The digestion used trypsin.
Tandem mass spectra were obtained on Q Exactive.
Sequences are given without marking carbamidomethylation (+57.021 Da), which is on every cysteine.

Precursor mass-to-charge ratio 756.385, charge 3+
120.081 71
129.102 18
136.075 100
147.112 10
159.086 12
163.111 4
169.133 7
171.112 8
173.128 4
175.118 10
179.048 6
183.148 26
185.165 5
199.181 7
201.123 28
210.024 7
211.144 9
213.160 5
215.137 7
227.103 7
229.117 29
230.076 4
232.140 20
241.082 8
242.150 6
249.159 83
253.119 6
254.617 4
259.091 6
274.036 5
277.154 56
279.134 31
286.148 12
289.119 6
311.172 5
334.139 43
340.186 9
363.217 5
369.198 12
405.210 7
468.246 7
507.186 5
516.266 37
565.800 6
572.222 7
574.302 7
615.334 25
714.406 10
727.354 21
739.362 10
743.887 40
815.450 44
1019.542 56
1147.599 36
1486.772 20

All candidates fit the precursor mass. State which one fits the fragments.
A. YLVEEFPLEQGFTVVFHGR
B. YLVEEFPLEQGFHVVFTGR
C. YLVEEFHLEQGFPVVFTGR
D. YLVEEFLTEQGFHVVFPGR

Selected: A, YLVEEFPLEQGFTVVFHGR. b and y ions matched: 13 for A, 9 for B, 6 for C and 5 for D.

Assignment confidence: almost certain, 99%
Peak identities:
120.081 F immonium
136.075 Y immonium
173.128 int TV-CO
175.118 y1
183.148 int PL-CO
185.165 int LV-CO
201.123 int TV
211.144 int PL
213.160 int LV
229.117 int VE
232.140 y2
241.082 int EE-H2O
249.159 a2
259.091 int EE
277.154 b2
340.186 int PLE
369.198 y3
405.210 int GFTV
468.246 int PLEQ
516.266 y4
574.302 y10++
615.334 y5
714.406 y6
743.887 y13++
815.450 y7
1019.542 y9
1147.599 y10
1486.772 y13